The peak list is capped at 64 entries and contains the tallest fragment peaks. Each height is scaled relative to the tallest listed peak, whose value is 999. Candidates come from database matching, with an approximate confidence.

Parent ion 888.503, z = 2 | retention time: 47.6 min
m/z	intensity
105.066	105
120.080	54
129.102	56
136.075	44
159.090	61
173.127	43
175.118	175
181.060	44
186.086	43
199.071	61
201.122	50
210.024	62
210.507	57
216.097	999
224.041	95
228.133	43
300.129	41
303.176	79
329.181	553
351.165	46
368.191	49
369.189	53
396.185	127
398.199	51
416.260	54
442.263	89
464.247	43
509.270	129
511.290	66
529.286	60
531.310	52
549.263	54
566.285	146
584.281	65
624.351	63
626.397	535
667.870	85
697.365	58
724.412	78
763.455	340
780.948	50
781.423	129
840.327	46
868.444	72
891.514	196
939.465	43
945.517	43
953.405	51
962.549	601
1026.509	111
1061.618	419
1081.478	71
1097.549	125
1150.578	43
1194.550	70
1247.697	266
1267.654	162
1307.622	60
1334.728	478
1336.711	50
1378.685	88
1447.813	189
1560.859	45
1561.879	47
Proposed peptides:
#1 SQILSWVAQHPLLQR: 99%
Mods: none
Chemical formula: C81H130N24O21
Neutral mass: 1774.991 Da
Explained peaks:
mz,ion
159.090,immonium W
173.127,internal LS-CO
175.118,y1+
199.071,b2-NH3+
201.122,internal LS
216.097,b2+
303.176,y2+
329.181,b3+
416.260,y3+
442.263,b4+
511.290,b5-H2O+
531.310,y9++
624.351,y10++
626.397,y5+
667.870,y11++
697.365,b6-H2O+
724.412,y12++
763.455,y6+
780.948,y13++
891.514,y7+
945.517,y8-NH3+
962.549,y8+
1061.618,y9+
1247.697,y10+
1334.728,y11+
1447.813,y12+

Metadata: The digestion used trypsin. Spectra were acquired on Q Exactive HF.